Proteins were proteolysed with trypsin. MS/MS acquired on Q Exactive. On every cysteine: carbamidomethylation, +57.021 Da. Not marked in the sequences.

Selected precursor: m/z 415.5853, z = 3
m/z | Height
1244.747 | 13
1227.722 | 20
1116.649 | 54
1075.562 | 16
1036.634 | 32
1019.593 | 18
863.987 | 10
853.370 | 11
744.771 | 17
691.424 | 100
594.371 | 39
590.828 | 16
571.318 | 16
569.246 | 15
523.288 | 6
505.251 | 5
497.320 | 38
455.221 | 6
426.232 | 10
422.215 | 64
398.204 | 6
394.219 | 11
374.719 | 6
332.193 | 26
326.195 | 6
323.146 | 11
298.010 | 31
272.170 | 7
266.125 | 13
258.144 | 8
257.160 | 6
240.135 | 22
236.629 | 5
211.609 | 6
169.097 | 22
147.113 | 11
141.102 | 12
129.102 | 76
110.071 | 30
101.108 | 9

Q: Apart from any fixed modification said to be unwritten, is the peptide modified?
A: No modification to report.

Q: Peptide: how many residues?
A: 11 residues long.

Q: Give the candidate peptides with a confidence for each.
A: KPAEKPPPKPR (prob. 0.99)

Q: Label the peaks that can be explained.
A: 101.108: a1; 272.170: y2; 326.195: b6++; 374.719: b7++; 426.232: b4; 497.320: y4; 523.288: int PAEKP; 594.371: y5; 691.424: y6; 1019.593: y9; 1116.649: y10; 1244.747: parent

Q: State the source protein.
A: Hepatoma-derived growth factor-related protein 2 (Hdgfl2, Q925G1), residues 280 to 290 (shared; other genes: 1).

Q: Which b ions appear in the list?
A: b4, b6 and b7.